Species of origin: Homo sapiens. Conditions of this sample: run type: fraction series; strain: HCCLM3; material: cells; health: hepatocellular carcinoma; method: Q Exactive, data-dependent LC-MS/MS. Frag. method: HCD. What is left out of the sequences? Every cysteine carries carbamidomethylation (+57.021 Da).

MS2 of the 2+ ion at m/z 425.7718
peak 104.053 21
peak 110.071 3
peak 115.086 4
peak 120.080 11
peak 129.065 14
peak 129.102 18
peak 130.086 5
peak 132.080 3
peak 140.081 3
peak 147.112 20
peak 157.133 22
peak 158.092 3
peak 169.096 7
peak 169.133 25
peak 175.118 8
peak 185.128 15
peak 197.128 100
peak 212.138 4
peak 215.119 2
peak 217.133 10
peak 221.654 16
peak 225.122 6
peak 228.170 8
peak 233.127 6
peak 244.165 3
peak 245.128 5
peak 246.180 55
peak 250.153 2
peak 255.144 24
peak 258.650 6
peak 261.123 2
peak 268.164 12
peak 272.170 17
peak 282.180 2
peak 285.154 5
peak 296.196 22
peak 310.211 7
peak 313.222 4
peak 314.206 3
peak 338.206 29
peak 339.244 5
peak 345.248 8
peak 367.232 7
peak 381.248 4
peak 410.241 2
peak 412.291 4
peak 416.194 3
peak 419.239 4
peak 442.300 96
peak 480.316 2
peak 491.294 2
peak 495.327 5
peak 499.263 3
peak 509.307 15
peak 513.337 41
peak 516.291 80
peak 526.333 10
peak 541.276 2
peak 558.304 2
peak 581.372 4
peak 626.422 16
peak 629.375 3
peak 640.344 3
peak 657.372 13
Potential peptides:
1. [-17.0265]-QILAPVVK, probability 70%
2. [-17.0265]-QLLAPVVK, probability 30%
These differ only by I and L, which have the same mass.
Precursor neutral mass: 849.529 Da
Peak annotations for the first candidate: 197.13 -> a2; 442.30 -> y4; 246.18 -> y2; 513.34 -> y5; 338.21 -> b3; 157.13 -> internal LA-CO; 296.20 -> internal PVV; 147.11 -> y1; 129.10 -> y1-H2O; 221.65 -> y4++; 626.42 -> y6; 185.13 -> internal LA; 268.16 -> internal APV; 345.25 -> y3; 228.17 -> y2-H2O; 169.10 -> internal AP; 367.23 -> internal APVV; 310.21 -> a3; 225.12 -> b2; 130.09 -> y1-NH3; 381.25 -> internal LAPV; 282.18 -> internal LAP